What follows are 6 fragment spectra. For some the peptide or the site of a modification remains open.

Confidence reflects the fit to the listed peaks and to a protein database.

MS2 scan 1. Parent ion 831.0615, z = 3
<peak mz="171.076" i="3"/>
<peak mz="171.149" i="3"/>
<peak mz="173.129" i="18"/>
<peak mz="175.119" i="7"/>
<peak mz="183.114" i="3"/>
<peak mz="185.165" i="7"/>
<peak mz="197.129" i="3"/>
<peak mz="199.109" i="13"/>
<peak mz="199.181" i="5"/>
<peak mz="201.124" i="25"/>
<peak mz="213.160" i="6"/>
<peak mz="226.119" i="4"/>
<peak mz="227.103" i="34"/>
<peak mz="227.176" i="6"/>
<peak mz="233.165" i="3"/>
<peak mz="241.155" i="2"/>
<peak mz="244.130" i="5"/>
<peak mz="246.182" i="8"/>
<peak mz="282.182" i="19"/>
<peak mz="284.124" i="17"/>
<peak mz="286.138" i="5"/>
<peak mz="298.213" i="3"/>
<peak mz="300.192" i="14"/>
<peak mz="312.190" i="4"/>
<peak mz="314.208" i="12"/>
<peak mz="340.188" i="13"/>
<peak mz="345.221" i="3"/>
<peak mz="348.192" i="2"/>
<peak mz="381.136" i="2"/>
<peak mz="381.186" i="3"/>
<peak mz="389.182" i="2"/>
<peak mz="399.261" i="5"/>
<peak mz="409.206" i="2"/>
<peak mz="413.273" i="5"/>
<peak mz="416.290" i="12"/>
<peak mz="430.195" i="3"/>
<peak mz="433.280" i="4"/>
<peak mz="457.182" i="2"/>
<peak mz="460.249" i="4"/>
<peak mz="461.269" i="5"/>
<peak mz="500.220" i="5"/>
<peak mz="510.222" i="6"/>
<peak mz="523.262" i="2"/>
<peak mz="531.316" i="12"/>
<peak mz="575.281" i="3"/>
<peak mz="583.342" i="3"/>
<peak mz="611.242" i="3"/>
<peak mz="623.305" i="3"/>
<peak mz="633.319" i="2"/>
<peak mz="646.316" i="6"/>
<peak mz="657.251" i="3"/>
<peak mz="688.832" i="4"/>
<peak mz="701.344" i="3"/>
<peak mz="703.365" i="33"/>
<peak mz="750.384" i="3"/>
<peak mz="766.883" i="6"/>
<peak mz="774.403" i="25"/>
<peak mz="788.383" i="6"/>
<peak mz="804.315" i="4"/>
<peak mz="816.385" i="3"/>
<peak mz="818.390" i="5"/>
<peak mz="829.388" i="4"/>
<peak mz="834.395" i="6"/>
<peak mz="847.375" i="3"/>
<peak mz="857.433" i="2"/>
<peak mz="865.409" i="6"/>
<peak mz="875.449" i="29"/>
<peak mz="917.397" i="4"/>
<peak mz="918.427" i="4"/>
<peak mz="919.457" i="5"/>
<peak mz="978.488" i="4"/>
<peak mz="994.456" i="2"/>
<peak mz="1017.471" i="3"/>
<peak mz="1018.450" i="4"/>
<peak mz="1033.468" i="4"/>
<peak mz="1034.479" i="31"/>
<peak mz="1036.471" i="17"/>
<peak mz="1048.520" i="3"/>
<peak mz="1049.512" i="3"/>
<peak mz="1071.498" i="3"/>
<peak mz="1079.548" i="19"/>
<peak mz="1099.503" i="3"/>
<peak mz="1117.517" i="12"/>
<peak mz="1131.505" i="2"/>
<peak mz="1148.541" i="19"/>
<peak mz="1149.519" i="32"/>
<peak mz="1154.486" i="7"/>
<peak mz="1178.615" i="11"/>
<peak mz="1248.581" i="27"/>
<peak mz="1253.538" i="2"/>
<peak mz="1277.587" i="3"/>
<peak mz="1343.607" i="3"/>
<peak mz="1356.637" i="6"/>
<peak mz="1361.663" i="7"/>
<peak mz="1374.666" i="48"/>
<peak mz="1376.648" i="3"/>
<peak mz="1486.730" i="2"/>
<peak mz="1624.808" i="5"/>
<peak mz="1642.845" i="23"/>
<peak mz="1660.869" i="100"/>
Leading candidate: TVIFS[+27.9949]GGGSPGEPEIC[+57.0215]TAGDDGLVK (likely); or TVIFSGGGS[+27.9949]PGEPEIC[+57.0215]TAGDDGLVK (long shot)
The site of the modification is ambiguous.
Peak identities (top candidate): [(173.13, "a2"), (183.11, "b2-H2O"), (201.12, "b2"), (246.18, "y2"), (284.12, "PGE internal"), (286.14, "DGL internal"), (314.21, "b3"), (340.19, "PEI internal"), (399.26, "y4-NH3"), (416.29, "y4"), (433.28, "a4"), (461.27, "b4"), (500.22, "PEIC[+57.0215] internal"), (510.22, "PGEPE internal"), (531.32, "y5"), (623.31, "PGEPEI internal"), (633.32, "b6"), (703.37, "y7"), (774.40, "y8"), (816.39, "b9-H2O"), (829.39, "y16++"), (834.40, "b9"), (857.43, "y9-H2O"), (875.45, "y9"), (1017.47, "y10-H2O"), (1018.45, "y10-NH3"), (1099.50, "b12-H2O"), (1117.52, "b12"), (1148.54, "y11"), (1277.59, "y12"), (1343.61, "b14"), (1356.64, "y13-H2O"), (1374.67, "y13")]

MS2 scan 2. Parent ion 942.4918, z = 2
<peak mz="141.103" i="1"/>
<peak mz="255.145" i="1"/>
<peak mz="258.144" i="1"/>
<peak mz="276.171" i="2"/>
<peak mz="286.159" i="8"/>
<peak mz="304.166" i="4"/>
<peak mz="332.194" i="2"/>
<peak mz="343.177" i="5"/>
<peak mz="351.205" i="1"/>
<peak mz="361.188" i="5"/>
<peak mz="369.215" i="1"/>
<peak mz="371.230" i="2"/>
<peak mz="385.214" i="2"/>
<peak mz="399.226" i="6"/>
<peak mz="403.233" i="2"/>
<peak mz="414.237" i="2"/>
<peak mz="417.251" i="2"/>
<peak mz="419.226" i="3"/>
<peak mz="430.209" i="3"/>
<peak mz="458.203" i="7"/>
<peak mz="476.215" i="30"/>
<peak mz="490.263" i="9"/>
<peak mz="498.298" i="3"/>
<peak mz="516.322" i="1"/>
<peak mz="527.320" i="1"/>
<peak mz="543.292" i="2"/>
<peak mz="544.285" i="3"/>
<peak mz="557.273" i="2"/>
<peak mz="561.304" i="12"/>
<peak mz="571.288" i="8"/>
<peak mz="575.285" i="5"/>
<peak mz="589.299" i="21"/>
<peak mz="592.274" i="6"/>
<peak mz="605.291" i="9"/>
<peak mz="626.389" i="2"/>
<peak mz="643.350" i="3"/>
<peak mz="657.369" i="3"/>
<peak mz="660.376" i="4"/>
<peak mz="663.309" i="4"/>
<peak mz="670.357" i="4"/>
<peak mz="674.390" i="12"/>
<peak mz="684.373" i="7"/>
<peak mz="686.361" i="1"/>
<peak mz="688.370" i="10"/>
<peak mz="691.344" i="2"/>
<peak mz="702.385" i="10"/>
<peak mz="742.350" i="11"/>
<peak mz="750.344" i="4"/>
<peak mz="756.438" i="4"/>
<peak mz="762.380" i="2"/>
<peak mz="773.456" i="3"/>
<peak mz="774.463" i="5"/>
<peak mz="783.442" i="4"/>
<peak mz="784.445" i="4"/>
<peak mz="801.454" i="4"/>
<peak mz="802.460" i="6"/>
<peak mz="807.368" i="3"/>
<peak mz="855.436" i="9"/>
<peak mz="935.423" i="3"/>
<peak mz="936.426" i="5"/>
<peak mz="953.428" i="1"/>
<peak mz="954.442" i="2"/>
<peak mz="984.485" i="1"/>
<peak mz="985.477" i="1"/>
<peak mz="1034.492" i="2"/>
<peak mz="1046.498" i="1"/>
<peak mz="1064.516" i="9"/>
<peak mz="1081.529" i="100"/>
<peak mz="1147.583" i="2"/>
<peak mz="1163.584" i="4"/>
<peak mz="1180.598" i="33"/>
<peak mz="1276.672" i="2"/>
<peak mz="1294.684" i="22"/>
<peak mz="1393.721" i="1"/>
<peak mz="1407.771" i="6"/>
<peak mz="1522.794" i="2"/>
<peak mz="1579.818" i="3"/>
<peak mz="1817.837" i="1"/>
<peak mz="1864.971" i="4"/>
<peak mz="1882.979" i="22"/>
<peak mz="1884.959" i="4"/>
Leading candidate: FKSDIIVPELHDASGQK (likely)
Peak identities: [(258.14, "y2-NH3"), (276.17, "b2"), (332.19, "y3"), (419.23, "y4"), (490.26, "y5"), (592.27, "PELHD internal"), (605.29, "y6"), (663.31, "PELHDA internal"), (742.35, "y7"), (855.44, "y8"), (984.49, "y9"), (1081.53, "y10"), (1180.60, "y11")]

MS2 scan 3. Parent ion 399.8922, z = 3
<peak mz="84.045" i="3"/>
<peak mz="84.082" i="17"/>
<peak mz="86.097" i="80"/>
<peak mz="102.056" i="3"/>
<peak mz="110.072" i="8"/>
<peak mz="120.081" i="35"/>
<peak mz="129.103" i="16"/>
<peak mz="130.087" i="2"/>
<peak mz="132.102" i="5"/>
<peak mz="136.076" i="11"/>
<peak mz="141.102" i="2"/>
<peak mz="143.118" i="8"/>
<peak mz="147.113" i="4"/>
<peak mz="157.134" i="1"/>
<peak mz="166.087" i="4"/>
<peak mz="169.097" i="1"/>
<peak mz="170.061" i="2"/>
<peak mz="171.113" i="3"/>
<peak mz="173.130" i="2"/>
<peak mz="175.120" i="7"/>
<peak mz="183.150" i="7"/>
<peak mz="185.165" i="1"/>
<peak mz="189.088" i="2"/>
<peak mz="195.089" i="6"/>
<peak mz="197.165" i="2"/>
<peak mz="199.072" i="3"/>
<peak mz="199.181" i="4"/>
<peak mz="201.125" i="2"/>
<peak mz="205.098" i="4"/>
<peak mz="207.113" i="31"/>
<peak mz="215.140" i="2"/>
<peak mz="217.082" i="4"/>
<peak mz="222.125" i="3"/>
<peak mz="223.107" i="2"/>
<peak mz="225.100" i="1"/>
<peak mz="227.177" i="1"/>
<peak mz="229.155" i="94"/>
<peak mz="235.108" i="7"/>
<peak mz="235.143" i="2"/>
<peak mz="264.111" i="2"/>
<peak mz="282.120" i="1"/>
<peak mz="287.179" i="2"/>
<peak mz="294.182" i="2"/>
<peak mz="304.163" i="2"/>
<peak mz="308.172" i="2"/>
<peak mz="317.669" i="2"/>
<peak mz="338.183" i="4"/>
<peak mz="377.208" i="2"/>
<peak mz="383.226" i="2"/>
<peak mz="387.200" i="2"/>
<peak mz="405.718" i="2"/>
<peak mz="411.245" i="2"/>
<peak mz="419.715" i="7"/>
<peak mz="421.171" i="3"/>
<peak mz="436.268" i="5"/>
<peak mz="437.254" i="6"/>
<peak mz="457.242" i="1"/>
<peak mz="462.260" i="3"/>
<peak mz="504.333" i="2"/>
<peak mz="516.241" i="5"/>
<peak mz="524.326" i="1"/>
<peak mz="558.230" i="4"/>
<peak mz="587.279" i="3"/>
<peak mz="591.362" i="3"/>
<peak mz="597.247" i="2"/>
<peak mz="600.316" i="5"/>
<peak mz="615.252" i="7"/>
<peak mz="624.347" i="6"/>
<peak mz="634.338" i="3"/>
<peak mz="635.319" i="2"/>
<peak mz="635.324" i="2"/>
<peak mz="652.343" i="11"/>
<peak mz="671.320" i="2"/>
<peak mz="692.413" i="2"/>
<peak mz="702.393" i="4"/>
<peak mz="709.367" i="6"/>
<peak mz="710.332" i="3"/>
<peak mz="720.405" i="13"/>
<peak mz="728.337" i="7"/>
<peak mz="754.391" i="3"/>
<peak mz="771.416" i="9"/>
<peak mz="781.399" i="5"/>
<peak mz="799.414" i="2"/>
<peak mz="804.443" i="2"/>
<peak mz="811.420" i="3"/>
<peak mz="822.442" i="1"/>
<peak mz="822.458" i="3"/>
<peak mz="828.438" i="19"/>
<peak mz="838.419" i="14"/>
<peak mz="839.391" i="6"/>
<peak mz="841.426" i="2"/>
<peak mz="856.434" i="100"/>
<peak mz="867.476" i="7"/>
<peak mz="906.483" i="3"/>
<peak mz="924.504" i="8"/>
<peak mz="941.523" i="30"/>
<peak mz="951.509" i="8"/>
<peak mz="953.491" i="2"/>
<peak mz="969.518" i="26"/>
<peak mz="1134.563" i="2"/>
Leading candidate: KLGHSEFGLPI (near certain)
Modifications: none
Elemental formula: C56H88N14O15
Calculated monoisotopic mass: 1196.6554 Da
Mass error: -0.5 ppm
Stretches of unproven order: K1-H4, S5-E6
Peak identities: [(84.05, "imm. E-H2O"), (84.08, "imm. K-NH3"), (86.10, "imm. L/I"), (102.06, "imm. E"), (110.07, "imm. H"), (120.08, "imm. F"), (132.10, "y1"), (141.10, "b3-H2O++"), (143.12, "LG-CO internal"), (171.11, "LG internal"), (189.09, "SE-CO internal"), (195.09, "GH internal"), (199.07, "SE-H2O internal"), (205.10, "FG internal"), (217.08, "SE internal"), (225.10, "HS internal"), (229.16, "y2"), (264.11, "GHS-H2O internal"), (282.12, "GHS internal"), (308.17, "LGH internal"), (317.67, "b6-H2O++"), (419.72, "b8-H2O++"), (421.17, "SEFG internal"), (436.27, "b4"), (624.35, "a6"), (634.34, "b6-H2O"), (635.32, "b6-NH3"), (652.34, "b6"), (771.42, "a7"), (781.40, "b7-H2O"), (799.41, "b7"), (828.44, "a8"), (838.42, "b8-H2O"), (856.43, "b8"), (941.52, "a9"), (951.51, "b9-H2O"), (969.52, "b9")]

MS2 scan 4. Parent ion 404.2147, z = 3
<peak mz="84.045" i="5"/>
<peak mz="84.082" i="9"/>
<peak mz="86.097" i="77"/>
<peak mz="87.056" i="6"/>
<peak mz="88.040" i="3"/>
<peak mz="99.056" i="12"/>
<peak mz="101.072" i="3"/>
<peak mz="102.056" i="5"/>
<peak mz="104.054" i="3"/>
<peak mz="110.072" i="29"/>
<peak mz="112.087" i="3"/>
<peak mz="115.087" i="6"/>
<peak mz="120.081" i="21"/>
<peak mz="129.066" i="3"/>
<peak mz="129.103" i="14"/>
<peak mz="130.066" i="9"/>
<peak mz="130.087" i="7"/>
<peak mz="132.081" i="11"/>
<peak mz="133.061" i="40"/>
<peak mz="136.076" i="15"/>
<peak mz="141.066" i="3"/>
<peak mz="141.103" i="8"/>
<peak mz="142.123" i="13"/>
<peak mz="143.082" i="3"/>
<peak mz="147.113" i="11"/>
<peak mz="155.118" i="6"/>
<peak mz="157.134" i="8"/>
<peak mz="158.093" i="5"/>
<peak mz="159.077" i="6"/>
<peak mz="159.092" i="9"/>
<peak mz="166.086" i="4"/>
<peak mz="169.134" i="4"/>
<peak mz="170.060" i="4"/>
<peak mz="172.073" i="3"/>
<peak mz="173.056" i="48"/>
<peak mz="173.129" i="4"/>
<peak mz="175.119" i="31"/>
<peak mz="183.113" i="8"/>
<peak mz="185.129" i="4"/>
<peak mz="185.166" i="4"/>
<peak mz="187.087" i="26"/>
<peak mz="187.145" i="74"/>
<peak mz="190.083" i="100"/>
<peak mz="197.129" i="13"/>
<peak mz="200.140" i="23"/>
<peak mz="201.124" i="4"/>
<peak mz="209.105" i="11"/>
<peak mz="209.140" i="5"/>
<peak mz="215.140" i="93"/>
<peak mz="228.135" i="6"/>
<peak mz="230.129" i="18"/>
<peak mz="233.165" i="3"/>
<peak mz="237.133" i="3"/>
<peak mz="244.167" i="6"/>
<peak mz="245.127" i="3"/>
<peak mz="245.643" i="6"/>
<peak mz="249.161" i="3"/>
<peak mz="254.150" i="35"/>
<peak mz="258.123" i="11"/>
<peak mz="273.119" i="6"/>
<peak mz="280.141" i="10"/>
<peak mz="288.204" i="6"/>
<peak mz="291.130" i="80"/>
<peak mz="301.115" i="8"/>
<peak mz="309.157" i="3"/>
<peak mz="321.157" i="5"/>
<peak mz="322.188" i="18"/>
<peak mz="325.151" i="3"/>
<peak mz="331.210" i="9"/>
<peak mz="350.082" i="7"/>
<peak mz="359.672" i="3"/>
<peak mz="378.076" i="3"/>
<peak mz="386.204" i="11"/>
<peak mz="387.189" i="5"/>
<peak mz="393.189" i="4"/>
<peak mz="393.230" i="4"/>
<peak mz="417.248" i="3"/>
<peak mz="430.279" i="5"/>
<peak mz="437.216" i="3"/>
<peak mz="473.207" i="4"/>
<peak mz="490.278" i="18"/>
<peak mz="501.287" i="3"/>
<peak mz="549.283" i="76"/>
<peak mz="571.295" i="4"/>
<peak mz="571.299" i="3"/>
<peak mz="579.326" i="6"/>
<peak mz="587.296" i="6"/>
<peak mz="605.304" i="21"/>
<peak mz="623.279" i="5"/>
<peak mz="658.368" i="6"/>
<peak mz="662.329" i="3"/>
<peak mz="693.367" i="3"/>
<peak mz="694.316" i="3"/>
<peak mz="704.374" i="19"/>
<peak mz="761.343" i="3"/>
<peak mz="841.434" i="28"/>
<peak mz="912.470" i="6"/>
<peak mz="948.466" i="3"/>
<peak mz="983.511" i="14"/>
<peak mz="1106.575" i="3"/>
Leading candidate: NLAAHVS[+27.9949]PAFR (very likely)
Modifications: formylation on S7
Elemental formula: C54H83N17O15
Calculated monoisotopic mass: 1209.6255 Da
Mass error: -2.6 ppm
Stretches of unproven order: N1-L2
Peak identities: [(86.10, "imm. L/I"), (87.06, "a1"), (110.07, "imm. H"), (112.09, "imm. R-NH3"), (120.08, "imm. F"), (158.09, "y1-NH3"), (175.12, "y1"), (200.14, "a2"), (228.14, "b2"), (245.64, "y4++"), (280.14, "AAH internal"), (322.19, "y2"), (393.23, "y3"), (490.28, "y4"), (587.30, "y5-H2O"), (605.30, "y5"), (704.37, "y6"), (841.43, "y7"), (912.47, "y8"), (983.51, "y9")]

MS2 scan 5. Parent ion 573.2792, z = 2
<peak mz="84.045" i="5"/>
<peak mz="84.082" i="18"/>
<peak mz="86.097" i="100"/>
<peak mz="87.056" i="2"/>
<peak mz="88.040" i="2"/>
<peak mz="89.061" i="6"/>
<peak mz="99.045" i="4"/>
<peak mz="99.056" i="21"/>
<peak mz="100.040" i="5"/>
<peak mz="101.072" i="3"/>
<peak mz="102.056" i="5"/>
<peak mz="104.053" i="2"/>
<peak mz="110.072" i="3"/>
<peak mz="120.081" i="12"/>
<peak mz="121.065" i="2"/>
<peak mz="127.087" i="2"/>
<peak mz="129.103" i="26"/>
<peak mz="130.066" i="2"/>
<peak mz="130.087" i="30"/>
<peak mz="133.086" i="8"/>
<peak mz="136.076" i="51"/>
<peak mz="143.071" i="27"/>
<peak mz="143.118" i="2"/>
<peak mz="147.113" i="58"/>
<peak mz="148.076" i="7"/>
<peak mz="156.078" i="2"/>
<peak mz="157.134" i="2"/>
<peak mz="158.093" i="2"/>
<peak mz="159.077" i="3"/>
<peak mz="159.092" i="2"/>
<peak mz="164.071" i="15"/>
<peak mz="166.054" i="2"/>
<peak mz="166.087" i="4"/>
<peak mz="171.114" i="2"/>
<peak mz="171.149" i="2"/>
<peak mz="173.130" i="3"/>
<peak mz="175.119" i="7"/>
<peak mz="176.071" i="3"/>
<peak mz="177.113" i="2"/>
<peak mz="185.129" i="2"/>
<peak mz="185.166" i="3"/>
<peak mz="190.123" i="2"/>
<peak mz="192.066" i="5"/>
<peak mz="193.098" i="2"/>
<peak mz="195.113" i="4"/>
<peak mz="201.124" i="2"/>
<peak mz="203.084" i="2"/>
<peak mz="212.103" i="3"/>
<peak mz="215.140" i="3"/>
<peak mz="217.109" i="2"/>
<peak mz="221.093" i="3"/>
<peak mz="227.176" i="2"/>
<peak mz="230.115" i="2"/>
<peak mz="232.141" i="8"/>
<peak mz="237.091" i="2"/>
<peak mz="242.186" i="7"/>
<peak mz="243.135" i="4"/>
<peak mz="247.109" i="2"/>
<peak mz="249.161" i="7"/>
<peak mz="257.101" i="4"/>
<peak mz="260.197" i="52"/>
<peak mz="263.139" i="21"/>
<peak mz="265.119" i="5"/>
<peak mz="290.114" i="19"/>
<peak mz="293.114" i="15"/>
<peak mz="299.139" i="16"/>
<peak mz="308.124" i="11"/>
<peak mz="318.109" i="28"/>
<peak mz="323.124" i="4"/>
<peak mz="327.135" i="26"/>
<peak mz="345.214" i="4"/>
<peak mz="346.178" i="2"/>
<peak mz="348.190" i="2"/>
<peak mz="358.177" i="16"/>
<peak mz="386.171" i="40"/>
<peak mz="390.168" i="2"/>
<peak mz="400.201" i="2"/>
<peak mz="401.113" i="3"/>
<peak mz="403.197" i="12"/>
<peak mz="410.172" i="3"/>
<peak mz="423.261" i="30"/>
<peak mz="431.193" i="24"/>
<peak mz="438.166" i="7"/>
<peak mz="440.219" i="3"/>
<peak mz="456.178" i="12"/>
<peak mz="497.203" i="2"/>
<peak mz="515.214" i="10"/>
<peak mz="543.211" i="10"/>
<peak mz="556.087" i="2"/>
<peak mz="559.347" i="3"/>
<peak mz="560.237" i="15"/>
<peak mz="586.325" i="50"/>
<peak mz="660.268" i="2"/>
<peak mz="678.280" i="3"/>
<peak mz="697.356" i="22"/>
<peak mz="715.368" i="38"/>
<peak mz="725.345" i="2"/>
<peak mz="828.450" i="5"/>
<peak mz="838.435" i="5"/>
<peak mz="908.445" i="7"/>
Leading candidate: [+57.0215]-EMLEDPNLK (toss-up)
Peak identities: [(84.05, "imm. E-H2O"), (84.08, "imm. K-NH3"), (86.10, "imm. L/I"), (87.06, "imm. N"), (88.04, "imm. D"), (102.06, "imm. E"), (104.05, "imm. M"), (129.10, "y1-H2O"), (130.09, "y1-NH3"), (147.11, "y1"), (159.08, "a1"), (212.10, "PN internal"), (215.14, "LE-CO internal"), (242.19, "y2-H2O"), (243.14, "LE internal"), (260.20, "y2"), (290.11, "a2"), (318.11, "b2"), (403.20, "a3"), (431.19, "b3"), (560.24, "b4"), (586.33, "y5"), (697.36, "y6-H2O"), (715.37, "y6"), (828.45, "y7")]

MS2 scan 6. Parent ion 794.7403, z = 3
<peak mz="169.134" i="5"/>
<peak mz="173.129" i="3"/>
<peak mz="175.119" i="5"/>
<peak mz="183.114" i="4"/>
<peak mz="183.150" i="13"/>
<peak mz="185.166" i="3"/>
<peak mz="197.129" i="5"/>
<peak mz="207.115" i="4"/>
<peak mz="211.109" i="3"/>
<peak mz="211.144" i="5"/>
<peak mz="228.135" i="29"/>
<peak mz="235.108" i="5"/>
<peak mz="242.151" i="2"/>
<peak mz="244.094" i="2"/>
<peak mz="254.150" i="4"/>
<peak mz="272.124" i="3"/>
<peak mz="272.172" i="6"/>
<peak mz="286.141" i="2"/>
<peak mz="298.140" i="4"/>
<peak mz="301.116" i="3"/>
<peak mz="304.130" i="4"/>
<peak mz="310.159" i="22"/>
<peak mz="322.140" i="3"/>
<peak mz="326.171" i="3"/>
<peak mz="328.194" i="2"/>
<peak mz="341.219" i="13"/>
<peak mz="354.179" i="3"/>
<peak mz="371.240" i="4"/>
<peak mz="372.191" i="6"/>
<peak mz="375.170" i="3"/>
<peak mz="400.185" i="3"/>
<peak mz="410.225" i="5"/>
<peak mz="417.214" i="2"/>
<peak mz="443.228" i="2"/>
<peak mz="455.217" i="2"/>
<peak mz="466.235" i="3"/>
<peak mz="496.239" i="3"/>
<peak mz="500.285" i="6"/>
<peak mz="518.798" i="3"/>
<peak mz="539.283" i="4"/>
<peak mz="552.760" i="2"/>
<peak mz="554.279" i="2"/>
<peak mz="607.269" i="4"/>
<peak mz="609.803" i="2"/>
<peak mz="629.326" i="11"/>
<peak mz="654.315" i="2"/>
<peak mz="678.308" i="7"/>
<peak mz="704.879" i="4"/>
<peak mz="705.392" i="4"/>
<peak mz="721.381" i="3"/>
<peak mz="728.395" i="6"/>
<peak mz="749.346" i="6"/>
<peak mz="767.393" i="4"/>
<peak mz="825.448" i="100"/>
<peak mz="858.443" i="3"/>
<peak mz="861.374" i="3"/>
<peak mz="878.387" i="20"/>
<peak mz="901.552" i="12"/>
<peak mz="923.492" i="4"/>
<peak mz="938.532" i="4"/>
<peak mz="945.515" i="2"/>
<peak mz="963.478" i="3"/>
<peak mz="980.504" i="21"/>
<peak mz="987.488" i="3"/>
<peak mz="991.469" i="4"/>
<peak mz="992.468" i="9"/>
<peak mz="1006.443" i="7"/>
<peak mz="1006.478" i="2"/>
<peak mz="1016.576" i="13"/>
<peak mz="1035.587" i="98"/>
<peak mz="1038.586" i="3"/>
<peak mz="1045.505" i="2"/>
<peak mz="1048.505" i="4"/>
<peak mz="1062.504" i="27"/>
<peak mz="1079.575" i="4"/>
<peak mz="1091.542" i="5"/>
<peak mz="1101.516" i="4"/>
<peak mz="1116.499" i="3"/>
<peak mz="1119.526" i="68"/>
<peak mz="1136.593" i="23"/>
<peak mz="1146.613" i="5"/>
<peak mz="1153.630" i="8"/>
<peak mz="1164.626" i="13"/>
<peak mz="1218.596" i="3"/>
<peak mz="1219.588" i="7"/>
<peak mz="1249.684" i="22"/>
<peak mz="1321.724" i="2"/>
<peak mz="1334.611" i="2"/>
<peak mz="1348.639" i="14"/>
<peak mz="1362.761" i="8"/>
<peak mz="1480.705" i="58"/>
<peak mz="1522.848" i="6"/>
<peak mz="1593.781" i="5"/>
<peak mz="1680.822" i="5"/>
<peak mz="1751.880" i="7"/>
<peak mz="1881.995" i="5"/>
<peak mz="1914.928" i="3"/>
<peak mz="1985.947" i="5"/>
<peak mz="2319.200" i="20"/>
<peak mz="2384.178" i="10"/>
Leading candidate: DK[+226.0776]HAAELAGVEPLPVEEVPR (very likely)
Modifications: biotinylation on K2
Elemental formula: C105H168N28O33S
Calculated monoisotopic mass: 2381.2049 Da
Mass error: -2.5 ppm
Stretches of unproven order: D1-H3
Peak identities: [(169.13, "PV-CO internal"), (175.12, "y1"), (183.15, "PL-CO internal"), (197.13, "PV internal"), (211.14, "PL internal"), (228.14, "AGV internal"), (242.15, "LAG internal"), (272.12, "AAE internal"), (272.17, "y2"), (286.14, "GVE internal"), (326.17, "VEP internal"), (341.22, "LAGV internal"), (371.24, "y3"), (375.17, "b5++"), (455.22, "PVEE internal"), (496.24, "b7++"), (500.29, "y4"), (607.27, "b3"), (609.80, "b10++"), (629.33, "y5"), (678.31, "b4"), (728.40, "y6"), (749.35, "b5"), (825.45, "y7"), (878.39, "b6"), (938.53, "y8"), (963.48, "a7"), (991.47, "b7"), (1035.59, "y9"), (1062.50, "b8"), (1101.52, "b9-H2O"), (1119.53, "b9"), (1146.61, "y10-H2O"), (1164.63, "y10"), (1218.60, "b10")]

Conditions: The sample was sourced from Sordaria macrospora. The study establishes TurboID-based proximity labeling (BioID) in the filamentous fungus Sordaria macrospora, using the STRIPAK complex interactor SCI1 as bait. Four biological replicates of a deletion strain complemented with SCI1-TurboID and four of a control strain expressing free TurboID were biotin-boosted, and biotinylated proteins were affinity-enriched and quantified label-free. Peptides were generated by digestion with trypsin. What were the spectra measured on? Q Exactive HF. Where isotope peaks gave a fragment's charge, it was converted to its singly charged m/z.